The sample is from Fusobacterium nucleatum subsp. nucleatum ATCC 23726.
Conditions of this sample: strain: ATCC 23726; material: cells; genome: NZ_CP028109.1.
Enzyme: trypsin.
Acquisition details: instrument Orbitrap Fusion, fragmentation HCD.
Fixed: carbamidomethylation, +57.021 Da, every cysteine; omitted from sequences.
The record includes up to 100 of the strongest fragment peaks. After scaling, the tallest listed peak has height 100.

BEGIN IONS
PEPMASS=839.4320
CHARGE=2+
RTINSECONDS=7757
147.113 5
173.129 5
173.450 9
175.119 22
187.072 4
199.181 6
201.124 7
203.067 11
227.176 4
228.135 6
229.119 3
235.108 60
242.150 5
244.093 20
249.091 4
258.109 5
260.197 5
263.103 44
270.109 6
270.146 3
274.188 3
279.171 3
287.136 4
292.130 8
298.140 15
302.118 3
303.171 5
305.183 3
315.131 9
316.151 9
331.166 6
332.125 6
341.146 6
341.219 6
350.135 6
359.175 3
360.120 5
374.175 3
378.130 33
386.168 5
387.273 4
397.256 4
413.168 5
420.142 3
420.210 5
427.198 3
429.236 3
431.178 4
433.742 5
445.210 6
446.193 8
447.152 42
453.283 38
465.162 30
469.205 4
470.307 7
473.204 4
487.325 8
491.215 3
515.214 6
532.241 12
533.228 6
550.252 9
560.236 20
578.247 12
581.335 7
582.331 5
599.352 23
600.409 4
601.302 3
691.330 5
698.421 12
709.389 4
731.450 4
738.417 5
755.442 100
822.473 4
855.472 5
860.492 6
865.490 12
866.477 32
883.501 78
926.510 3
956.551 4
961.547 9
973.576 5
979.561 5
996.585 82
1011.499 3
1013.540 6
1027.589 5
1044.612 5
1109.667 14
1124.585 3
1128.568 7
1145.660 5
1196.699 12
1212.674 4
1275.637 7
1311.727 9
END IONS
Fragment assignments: {"147.113": "y1", "244.093": "b3", "260.197": "y2", "287.136": "a4", "315.131": "b4", "386.168": "b5", "469.205": "b6-64", "487.325": "y4", "600.409": "y5", "731.450": "y6", "860.492": "y7", "956.551": "y8-17", "973.576": "y8", "1027.589": "y9-17", "1044.612": "y9", "1145.660": "y10"}
Top candidate: GADAAM(ox)TAIEMINLIK - 0.90
Modifications: oxidation on M6
Share of listed intensity explained: 9%
Backbone bonds with an ion: 12 of 15
Source protein: 6,7-dimethyl-8-ribityllumazine synthase (ribH, Q8RIR4)
Species: Fusobacterium nucleatum
Order not fixed by the main ion series: G1-D3, N13-L14
Further peaks fit a co-eluting peptide: SGFYVLTTFEIDGTK (2+, m/z 839.42): b3 292.130, y3 305.183, y4 420.210, y9 1011.499, y10 1124.585